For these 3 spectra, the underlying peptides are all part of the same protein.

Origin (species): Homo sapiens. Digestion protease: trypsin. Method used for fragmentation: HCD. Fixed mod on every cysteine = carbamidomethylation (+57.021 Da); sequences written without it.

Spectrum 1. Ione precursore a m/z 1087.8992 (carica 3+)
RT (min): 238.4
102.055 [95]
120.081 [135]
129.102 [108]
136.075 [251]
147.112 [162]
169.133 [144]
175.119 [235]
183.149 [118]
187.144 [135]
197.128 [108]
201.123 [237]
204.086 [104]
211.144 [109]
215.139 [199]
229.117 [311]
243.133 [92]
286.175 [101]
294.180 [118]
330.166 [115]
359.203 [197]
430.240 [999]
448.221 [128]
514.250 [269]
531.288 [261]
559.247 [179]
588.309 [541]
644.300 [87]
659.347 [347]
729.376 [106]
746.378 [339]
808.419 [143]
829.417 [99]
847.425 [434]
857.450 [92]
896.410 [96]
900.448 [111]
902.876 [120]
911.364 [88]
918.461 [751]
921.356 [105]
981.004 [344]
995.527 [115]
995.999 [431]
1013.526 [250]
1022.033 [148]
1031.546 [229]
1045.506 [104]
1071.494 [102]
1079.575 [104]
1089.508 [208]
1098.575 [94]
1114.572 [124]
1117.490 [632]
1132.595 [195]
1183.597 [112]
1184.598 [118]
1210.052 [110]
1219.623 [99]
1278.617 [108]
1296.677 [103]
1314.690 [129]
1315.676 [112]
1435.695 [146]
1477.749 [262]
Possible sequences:
#1 TIATQTGPSGVTSLGQLTLDTSTIATSAGTPSAR	99%
Assignments: 175.119 y1, 187.144 a2, 197.128 b2-H2O, 201.123 internal VT, 215.139 b2, 229.117 internal LD, 286.175 b3, 330.166 internal TLD, 430.240 y4, 531.288 y5, 588.309 y6, 659.347 y7, 746.378 y8, 829.417 y9-H2O, 847.425 y9, 900.448 y10-H2O, 918.461 y10, 1013.526 b11, 1022.033 y21-H2O^2, 1031.546 y11, 1114.572 b12, 1132.595 y12, 1183.597 b13-H2O, 1184.598 b13-H2O 13C, 1219.623 y13, 1296.677 b14-H2O, 1314.690 b14, 1435.695 y15

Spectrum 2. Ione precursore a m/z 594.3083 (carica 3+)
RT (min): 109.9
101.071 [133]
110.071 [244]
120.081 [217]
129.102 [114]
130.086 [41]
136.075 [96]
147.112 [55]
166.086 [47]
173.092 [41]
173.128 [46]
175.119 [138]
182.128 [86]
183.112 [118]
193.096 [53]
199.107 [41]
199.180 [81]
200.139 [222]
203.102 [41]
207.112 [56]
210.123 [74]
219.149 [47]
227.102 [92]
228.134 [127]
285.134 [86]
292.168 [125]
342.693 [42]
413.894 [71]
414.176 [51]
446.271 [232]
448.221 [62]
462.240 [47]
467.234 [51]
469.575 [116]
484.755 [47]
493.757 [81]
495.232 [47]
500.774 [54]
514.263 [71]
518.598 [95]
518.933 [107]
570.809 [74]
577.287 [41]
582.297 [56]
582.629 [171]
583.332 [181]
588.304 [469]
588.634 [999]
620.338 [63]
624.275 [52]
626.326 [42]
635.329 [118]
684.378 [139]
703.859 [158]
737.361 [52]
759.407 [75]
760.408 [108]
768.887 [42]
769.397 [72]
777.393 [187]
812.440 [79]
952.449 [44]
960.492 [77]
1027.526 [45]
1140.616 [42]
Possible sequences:
#1 QVFHELSQQTHGITR	99%
Assignments: 101.071 a1, 110.071 imm. H, 120.081 imm. F, 175.119 y1, 200.139 a2, 210.123 b2-H2O, 228.134 b2, 285.134 internal FH, 292.168 y5^2, 342.693 y6^2, 414.176 internal FHE, 446.271 y4, 462.240 y8-NH3^2, 469.575 y12^3, 495.232 b4-NH3, 514.263 y9^2, 518.598 y13^3, 518.933 y13^3 13C, 570.809 y10^2, 583.332 y5, 588.304 prec-H2O^3, 588.634 prec-NH3^3, 624.275 b5-NH3, 626.326 y11-H2O^2, 635.329 y11^2, 684.378 y6, 703.859 y12^2, 737.361 b6-NH3, 768.887 y13-NH3^2, 777.393 y13^2, 812.440 y7, 952.449 b8-NH3, 1027.526 y9, 1140.616 y10

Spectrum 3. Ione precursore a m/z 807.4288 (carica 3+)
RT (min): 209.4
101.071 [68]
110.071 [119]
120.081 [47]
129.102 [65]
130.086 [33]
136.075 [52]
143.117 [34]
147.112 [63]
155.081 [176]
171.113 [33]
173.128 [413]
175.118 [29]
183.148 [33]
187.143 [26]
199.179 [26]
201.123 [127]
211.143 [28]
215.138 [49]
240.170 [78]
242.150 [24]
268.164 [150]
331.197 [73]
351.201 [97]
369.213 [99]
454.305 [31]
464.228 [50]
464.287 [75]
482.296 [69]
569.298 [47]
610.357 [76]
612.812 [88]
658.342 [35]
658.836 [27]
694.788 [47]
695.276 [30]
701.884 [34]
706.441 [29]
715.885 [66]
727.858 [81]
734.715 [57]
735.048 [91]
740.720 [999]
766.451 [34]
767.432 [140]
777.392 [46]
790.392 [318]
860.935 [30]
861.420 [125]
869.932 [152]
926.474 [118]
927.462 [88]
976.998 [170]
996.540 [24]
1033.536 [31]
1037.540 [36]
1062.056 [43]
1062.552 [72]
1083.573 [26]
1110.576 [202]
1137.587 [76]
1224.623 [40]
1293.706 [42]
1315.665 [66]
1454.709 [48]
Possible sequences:
#1 SIPGITIQGVTESPLHPSSTSPSK	99%
Assignments: 101.071 imm. Q, 110.071 imm. H, 129.102 y1-H2O, 130.086 y1-NH3, 143.117 internal GI-CO, 147.112 y1, 155.081 internal PG, 171.113 internal GI, 173.128 a2, 183.148 internal IP-CO, 187.143 internal IT-CO, 201.123 b2, 211.143 internal IP, 215.138 internal IT, 242.150 internal IQ, 268.164 internal IPG, 331.197 y3, 369.213 internal PGIT, 464.228 y9^2, 482.296 internal PGITI, 569.298 y11^2, 610.357 internal PGITIQ, 612.812 y12^2, 727.858 y14^2, 740.720 y22^3, 777.392 y15^2, 790.392 y8, 860.935 y17-H2O^2, 861.420 y17-NH3^2, 869.932 y17^2, 926.474 y18^2, 976.998 y19^2, 1033.536 y20^2, 1062.056 y21^2, 1062.552 y21^2 13C, 1110.576 y22^2, 1137.587 y11, 1224.623 y12, 1454.709 y14

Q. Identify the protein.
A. Mucin-16 (MUC16, Q8WXI7).